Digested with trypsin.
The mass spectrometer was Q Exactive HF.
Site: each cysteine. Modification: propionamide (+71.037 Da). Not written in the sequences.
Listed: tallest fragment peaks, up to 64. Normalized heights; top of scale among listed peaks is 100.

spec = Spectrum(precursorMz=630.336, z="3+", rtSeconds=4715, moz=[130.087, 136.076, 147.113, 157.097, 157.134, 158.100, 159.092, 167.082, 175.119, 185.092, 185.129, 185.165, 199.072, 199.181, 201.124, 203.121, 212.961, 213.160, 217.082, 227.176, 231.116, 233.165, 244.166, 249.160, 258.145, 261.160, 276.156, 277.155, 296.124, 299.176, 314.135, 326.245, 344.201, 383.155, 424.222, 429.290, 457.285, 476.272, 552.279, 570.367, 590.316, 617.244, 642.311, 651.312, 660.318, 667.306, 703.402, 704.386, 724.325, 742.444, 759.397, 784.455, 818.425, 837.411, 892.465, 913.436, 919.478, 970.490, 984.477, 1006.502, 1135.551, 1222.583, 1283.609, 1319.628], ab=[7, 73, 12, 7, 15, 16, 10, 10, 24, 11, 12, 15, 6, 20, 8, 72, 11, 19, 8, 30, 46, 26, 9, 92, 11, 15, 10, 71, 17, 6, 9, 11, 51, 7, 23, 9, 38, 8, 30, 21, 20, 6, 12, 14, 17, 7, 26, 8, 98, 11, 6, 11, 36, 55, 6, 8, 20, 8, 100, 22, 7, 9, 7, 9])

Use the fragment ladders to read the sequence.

The neutral mass of the precursor (m/z 630.336, 3+) is 1887.986 Da.

For the y series, read from the C-terminus and start from water plus a proton (19.018):
y1 147.113: +128.095 = K
y2 276.156: +129.043 = E
y4 476.272: +200.116 = possibly L/I + S, or T + V
y5 590.316: +114.044 = N
y6 703.402: +113.086 = L/I
y7 818.425: +115.023 = D
y8 919.478: +101.053 = T
y9 1006.502: +87.024 = S
y10 1135.551: +129.049 = E
y11 1222.583: +87.032 = S
y12 1319.628: +97.045 = P
Remaining mass between the last y ion and MH+: 569.37 = a stretch of undetermined residues

Stepping through the b ions from the N-terminus, beginning from a proton (1.007):
b2 231.116: +230.109 = possibly E + T, or M + V
b3 344.201: +113.085 = L/I
b4 457.285: +113.084 = L/I
b5 570.367: +113.082 = L/I

So far the sequence reads {230.109}LLLPSESTDLN{200.116}EK, with masses in place of the unread parts. L stands for leucine or isoleucine, which have the same mass.

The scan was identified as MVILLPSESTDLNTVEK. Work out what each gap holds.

230.109: MV, 230.109 by calculation
200.116: TV, 200.116 by calculation
Its calculated mass is 1887.986 Da, and the precursor gives 1887.986.

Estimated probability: 0.99
Matched peaks:
147.113 y1
276.156 y2
476.272 y4
590.316 y5
703.402 y6
818.425 y7
919.478 y8
1006.502 y9
1135.551 y10
1222.583 y11
1319.628 y12
660.318 y12^2
231.116 b2
344.201 b3
457.285 b4
570.367 b5
130.087 y1-NH3
258.145 y2-H2O
651.312 y12-H2O^2
203.121 a2
429.290 a4
296.124 int. PSE-H2O
314.135 int. PSE
326.245 int. VIL
617.244 int. PSESTD